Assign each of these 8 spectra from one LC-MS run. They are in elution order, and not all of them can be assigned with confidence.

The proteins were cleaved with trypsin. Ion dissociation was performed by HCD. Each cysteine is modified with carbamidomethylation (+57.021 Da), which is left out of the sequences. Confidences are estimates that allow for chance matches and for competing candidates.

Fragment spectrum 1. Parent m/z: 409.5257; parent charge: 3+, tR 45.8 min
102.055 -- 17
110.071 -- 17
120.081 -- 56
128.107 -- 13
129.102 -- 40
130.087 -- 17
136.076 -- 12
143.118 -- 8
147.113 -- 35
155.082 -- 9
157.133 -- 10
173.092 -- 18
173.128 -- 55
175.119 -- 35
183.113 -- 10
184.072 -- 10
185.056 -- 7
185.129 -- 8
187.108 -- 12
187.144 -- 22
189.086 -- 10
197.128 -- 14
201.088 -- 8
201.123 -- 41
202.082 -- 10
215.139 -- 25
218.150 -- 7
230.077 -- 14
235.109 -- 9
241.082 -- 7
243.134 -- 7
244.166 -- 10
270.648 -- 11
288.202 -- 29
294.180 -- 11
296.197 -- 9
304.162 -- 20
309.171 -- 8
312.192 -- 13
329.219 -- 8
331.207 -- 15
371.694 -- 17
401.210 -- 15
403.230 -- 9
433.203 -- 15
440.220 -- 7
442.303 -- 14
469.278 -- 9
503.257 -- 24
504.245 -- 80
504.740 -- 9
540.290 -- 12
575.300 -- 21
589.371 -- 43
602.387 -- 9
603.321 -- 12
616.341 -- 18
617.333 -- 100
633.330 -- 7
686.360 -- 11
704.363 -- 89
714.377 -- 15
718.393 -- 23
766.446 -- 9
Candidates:
- AEEEDLHDLR, 90%
Modified residues: none
Identified fragments: 102.055 is immonium E, 110.071 is immonium H, 173.092 is a2, 175.119 is y1, 201.088 is b2, 270.648 is y4 2+, 288.202 is y2, 403.230 is y3, 440.220 is y7-H2O 2+, 504.740 is y8-H2O 2+, 540.290 is y4

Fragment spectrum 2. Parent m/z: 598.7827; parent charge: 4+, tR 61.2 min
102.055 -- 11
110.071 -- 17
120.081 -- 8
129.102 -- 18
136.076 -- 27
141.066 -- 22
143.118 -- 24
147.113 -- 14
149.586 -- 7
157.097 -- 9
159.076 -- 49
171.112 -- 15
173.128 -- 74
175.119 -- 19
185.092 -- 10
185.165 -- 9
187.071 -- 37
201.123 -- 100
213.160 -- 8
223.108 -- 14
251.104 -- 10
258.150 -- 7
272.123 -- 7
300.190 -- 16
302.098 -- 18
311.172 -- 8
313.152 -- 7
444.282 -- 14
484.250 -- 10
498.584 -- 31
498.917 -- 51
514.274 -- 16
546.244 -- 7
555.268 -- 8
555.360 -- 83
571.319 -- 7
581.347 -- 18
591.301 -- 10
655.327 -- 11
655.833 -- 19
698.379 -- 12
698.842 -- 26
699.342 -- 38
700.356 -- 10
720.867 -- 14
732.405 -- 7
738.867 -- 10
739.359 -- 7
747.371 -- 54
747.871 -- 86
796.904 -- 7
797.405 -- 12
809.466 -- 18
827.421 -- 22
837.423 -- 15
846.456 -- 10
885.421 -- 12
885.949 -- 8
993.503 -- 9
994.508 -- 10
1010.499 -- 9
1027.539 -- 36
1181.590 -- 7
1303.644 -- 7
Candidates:
- GEDASYETVHDATGINCKPLSK, 90%
Modified residues: only the fixed ones
Identified fragments: 102.055 is immonium E, 110.071 is immonium H, 129.102 is y1-H2O, 136.076 is immonium Y, 147.113 is y1, 159.076 is a2, 187.071 is b2, 302.098 is b3, 444.282 is y4, 720.867 is y13 2+, 732.405 is y6, 846.456 is y7, 1010.499 is y18 2+

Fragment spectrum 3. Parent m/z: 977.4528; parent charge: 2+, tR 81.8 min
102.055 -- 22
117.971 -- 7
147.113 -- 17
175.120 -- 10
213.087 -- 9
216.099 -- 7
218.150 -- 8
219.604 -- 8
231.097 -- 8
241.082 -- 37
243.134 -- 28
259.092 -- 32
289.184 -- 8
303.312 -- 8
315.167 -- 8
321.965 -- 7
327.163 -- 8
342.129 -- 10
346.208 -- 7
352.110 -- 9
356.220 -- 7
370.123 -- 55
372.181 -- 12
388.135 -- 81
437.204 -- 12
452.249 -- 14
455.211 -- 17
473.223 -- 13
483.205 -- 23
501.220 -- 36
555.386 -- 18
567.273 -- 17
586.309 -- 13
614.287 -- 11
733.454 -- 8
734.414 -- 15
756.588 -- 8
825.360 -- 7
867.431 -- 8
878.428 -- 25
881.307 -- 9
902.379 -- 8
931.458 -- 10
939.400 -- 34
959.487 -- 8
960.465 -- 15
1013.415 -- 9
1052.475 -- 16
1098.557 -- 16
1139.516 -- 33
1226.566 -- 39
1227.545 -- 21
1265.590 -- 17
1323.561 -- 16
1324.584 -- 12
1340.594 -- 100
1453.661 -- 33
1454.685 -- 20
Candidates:
- EEELINSSINEEDYAAK, 99%
Modified residues: none
Identified fragments: 102.055 is a1, 147.113 is y1, 218.150 is y2, 231.097 is a2, 241.082 is b2-H2O, 243.134 is internal EL, 259.092 is b2, 289.184 is y3, 315.167 is internal INS, 356.220 is internal ELI, 370.123 is b3-H2O, 388.135 is b3, 452.249 is y4, 473.223 is a4, 483.205 is b4-H2O, 501.220 is b4, 567.273 is y5, 825.360 is y7, 939.400 is y8, 1052.475 is y9, 1139.516 is y10, 1226.566 is y11, 1323.561 is y12-NH3, 1340.594 is y12, 1453.661 is y13

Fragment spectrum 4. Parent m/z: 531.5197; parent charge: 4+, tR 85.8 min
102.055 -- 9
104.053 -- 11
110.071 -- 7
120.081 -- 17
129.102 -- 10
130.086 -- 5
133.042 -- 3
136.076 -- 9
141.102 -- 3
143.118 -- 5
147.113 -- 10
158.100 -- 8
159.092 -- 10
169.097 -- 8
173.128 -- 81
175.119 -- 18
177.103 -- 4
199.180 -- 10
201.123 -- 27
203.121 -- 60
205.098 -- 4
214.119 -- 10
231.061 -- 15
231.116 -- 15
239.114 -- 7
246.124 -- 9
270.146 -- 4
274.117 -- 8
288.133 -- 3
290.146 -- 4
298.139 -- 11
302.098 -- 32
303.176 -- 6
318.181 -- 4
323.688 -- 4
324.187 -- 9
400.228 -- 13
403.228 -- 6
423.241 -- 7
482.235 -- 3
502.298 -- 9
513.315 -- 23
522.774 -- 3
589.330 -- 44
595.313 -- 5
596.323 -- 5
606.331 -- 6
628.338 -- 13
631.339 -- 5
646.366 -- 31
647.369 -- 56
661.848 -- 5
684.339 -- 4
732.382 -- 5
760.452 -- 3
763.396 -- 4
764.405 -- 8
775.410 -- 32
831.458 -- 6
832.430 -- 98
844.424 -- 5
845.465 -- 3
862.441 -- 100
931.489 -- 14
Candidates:
- THGLTDGTECLQHLIQTAK, 60%
Identified fragments: 102.055 is immonium E, 110.071 is immonium H, 129.102 is y1-H2O, 130.086 is y1-NH3, 133.042 is immonium C(cam), 147.113 is y1, 201.123 is y2-NH3, 239.114 is b2, 606.331 is y10 2+, 661.848 is y11-H2O 2+

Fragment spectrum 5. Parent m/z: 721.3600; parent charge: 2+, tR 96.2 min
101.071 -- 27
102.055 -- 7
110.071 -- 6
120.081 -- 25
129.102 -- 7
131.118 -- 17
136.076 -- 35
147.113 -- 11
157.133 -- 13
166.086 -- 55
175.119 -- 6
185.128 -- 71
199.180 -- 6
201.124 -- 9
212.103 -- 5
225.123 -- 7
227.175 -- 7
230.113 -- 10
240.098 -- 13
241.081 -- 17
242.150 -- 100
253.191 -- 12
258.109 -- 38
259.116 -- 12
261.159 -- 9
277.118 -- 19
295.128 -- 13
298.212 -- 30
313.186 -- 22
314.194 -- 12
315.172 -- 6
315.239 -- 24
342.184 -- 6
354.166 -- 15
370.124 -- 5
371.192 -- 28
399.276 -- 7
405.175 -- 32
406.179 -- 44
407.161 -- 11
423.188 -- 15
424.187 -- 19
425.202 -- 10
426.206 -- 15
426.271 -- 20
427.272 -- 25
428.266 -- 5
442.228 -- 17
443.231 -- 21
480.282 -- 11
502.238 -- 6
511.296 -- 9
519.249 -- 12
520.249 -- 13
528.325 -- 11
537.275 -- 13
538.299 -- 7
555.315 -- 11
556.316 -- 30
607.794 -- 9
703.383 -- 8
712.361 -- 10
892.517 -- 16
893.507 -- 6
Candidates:
- QEEYGELIYGLK, 90%
Modified residues: none
Identified fragments: 101.071 is a1, 102.055 is immonium E, 129.102 is y1-H2O, 136.076 is immonium Y, 147.113 is y1, 230.113 is a2, 240.098 is b2-H2O, 241.081 is b2-NH3, 258.109 is b2, 370.124 is b3-NH3, 480.282 is y4, 712.361 is precursor-H2O 2+, 892.517 is y8

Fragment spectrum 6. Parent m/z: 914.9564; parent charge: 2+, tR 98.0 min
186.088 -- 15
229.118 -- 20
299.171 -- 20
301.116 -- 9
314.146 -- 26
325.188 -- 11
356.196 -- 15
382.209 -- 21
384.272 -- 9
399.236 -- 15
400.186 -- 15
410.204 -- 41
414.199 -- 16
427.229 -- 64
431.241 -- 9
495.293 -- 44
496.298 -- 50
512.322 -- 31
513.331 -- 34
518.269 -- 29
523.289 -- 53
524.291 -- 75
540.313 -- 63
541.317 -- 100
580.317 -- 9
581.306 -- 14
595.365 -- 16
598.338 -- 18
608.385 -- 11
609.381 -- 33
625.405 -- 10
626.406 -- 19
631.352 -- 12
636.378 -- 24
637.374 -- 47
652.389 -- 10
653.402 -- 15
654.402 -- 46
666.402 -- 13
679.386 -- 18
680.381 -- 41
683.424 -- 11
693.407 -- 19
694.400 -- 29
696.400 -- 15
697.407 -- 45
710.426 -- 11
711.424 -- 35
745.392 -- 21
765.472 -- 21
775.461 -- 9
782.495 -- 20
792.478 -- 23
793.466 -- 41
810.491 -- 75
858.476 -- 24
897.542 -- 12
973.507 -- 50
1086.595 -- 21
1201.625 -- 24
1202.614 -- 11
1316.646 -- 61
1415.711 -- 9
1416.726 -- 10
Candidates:
- IDANVDDIDLNISGAQR, 99%
Modified residues: none
Identified fragments: 229.118 is b2, 414.199 is b4, 431.241 is y4, 518.269 is y5, 631.352 is y6, 745.392 is y7, 858.476 is y8, 973.507 is y9, 1086.595 is y10, 1201.625 is y11, 1316.646 is y12, 1415.711 is y13, 1416.726 is y13 isotope

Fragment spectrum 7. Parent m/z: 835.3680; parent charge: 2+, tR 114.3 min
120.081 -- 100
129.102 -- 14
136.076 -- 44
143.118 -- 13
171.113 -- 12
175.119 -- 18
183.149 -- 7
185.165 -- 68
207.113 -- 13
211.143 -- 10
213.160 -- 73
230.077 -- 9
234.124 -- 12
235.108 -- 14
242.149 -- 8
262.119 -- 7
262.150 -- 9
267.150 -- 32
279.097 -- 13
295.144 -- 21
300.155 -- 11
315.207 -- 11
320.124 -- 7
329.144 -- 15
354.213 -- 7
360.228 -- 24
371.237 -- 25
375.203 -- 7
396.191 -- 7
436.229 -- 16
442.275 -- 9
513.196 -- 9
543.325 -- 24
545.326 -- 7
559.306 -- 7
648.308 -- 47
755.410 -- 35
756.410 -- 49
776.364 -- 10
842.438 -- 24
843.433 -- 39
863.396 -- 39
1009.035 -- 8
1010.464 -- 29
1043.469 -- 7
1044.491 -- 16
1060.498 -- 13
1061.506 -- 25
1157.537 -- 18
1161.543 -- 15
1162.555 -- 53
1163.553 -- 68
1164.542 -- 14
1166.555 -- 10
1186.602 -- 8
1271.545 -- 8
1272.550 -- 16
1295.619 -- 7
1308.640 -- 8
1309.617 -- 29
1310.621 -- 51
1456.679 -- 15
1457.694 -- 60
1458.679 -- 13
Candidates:
- FSYDFFSQPDFNR, 99%
Modified residues: none
Identified fragments: 120.081 is immonium F, 136.076 is immonium Y, 175.119 is y1, 207.113 is a2, 235.108 is b2, 436.229 is y3, 513.196 is b4, 648.308 is y5, 776.364 is y6, 863.396 is y7, 1010.464 is y8, 1157.537 is y9, 1272.550 is y10

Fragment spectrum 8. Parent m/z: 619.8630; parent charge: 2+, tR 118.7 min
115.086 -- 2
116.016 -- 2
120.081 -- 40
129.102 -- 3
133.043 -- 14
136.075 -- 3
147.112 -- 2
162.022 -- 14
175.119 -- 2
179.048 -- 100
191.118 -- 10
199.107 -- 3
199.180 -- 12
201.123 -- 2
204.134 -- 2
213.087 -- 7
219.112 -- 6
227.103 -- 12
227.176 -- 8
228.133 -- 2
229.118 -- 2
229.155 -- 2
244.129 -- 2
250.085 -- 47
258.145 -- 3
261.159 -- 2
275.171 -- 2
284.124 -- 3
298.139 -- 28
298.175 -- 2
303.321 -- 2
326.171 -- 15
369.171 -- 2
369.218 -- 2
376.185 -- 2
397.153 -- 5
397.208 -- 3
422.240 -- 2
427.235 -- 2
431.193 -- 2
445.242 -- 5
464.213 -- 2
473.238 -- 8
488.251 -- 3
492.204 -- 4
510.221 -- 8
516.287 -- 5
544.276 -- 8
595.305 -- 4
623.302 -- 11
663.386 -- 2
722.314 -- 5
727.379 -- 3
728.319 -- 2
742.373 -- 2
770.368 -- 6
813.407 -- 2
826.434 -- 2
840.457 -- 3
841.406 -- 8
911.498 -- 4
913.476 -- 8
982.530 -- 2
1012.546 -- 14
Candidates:
- LIVSYFDIIR, 98%
Modified residues: none
Identified fragments: 120.081 is immonium F, 136.075 is immonium Y, 175.119 is y1, 199.180 is a2, 227.176 is b2, 663.386 is y5, 913.476 is y7, 1012.546 is y8